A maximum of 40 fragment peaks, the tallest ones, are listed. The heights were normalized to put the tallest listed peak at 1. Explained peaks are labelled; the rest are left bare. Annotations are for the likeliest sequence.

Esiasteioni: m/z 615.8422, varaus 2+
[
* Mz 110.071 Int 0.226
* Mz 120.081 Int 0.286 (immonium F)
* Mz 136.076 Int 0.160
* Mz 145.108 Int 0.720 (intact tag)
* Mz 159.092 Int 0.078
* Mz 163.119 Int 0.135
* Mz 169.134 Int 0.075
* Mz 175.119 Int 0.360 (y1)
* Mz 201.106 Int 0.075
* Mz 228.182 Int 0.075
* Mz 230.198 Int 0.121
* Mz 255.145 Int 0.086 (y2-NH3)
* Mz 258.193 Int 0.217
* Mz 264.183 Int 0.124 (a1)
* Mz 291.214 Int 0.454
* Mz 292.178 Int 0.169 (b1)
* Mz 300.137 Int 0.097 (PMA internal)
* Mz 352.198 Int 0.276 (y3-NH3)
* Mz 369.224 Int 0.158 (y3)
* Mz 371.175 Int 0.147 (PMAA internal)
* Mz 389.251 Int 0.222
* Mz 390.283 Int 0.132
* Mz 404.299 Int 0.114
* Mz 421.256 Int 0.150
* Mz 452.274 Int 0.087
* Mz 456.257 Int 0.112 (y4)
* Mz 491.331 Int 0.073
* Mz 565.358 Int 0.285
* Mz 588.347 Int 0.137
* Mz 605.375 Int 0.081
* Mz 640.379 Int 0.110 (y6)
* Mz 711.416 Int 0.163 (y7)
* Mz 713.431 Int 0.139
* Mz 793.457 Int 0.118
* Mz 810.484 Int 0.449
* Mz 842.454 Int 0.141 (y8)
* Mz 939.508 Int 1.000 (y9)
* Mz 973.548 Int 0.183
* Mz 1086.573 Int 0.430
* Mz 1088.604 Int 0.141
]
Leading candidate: [+144.1021]-FPMAAISPPR (confidence 0.99)
Mods: an iTRAQ 4-plex tag on the N-terminus
Elemental formula: C54[13C]3H91N14[15N]O13S
Error: -1.1 ppm
Bond coverage: 7 of 9
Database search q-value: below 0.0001
Neutral mass: 1229.670 Da

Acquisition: Taxonomy: Mus musculus. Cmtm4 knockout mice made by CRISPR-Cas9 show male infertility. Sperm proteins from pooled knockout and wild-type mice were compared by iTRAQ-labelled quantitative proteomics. Pooled sperm proteins reduced with DTT, alkylated with iodoacetamide, trypsin digested overnight, iTRAQ labelled; analysed on a Q Exactive. Conditions of this sample: material: sperm; itraq mix: Cmtm4 knockout and wild type. The protein sample was treated with trypsin for digestion. Instrument = Q Exactive.